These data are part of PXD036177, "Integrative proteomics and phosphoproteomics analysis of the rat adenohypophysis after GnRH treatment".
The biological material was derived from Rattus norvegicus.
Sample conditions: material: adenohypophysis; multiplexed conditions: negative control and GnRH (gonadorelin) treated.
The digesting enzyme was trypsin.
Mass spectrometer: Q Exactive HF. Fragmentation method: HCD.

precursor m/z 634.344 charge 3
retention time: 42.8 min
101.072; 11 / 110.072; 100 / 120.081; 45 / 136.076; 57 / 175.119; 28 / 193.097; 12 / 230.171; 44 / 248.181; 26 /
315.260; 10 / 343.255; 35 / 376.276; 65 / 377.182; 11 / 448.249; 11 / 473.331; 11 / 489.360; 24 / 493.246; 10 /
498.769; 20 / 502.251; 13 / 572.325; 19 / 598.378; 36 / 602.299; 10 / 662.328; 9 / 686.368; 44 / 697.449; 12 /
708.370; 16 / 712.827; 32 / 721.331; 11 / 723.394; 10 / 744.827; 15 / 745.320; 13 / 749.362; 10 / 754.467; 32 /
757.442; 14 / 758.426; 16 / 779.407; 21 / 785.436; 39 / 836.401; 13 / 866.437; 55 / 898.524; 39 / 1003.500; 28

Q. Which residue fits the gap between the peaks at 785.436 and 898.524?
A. The difference is 113.088, which corresponds to leucine or isoleucine (L/I), residue mass 113.084.

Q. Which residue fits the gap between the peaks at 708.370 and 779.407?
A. They sit 71.037 apart, and that matches alanine (A) (residue mass 71.037).

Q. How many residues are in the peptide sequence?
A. Length: 15 residues.

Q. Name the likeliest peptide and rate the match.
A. [TMT6plex]-INDNVLHSAFEVGTR, 0.99

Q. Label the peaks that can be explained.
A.
* 175.119 = y1
* 708.370 = y6
* 779.407 = y7
* 866.437 = y8
* 1003.500 = y9
* 502.251 = y9^2
* 343.255 = b1
* 572.325 = b3
* 686.368 = b4
* 785.436 = b5
* 898.524 = b6
* 493.246 = y9-H2O^2
* 315.260 = a1
* 757.442 = a5
* 110.072 = Imm-H
* 120.081 = Imm-F
* 230.171 = cleaved tag

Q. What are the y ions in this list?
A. y1, y6, y7, y8 and y9.

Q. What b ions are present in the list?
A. b1, b3, b4, b5 and b6.

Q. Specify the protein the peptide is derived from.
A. GDP-L-fucose synthase (Gfus, G3V762), residues 93 to 107.

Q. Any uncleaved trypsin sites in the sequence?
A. None.